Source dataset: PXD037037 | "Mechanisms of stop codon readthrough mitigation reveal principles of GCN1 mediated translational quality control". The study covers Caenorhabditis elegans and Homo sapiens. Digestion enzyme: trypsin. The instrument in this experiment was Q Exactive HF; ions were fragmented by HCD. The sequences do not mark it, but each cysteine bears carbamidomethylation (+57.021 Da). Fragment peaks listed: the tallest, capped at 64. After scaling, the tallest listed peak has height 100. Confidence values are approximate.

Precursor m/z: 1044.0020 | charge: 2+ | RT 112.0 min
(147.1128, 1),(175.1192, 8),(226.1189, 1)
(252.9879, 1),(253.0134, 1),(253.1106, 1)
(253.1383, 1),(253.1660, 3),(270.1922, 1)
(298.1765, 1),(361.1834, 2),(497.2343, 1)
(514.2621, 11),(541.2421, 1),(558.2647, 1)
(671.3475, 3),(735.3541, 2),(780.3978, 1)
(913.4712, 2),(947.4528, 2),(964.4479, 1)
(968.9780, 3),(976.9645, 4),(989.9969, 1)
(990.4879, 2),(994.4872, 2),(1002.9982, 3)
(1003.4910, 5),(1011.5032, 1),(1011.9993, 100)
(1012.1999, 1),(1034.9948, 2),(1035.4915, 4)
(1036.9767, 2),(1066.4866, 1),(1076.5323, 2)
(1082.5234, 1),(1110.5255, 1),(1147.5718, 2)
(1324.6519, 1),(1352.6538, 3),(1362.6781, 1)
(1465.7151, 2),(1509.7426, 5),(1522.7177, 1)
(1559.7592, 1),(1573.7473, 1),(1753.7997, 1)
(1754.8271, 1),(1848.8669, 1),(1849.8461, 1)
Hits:
  LREDFNTAYLELGGM[Oxidation]GER	probable
Monoisotopic mass: 2085.9790 Da
Precursor mass error: +5.0 ppm
Cleavages seen: 8 of 17
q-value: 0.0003
Protein's organism: Caenorhabditis elegans
Neutral mass: 2085.989 Da
Fragment ions: 1011.9993 -> prec-64^2, 514.2621 -> b4, 175.1192 -> y1, 1509.7426 -> y14-64, 1035.4915 -> prec-17^2, 1352.6538 -> b11, 253.1660 -> b2-17, 671.3475 -> y7-64, 1034.9948 -> prec-18^2, 947.4528 -> b8, 361.1834 -> y3, 913.4712 -> y9-64, 1076.5323 -> y10-64, 1147.5718 -> y11-64, 735.3541 -> y7, 1465.7151 -> b12, 1082.5234 -> a9, 1110.5255 -> b9, 270.1922 -> b2, 497.2343 -> b4-17, 558.2647 -> y6-64, 1753.7997 -> y16-64, 1573.7473 -> y14, 1324.6519 -> a11, 1848.8669 -> b17-64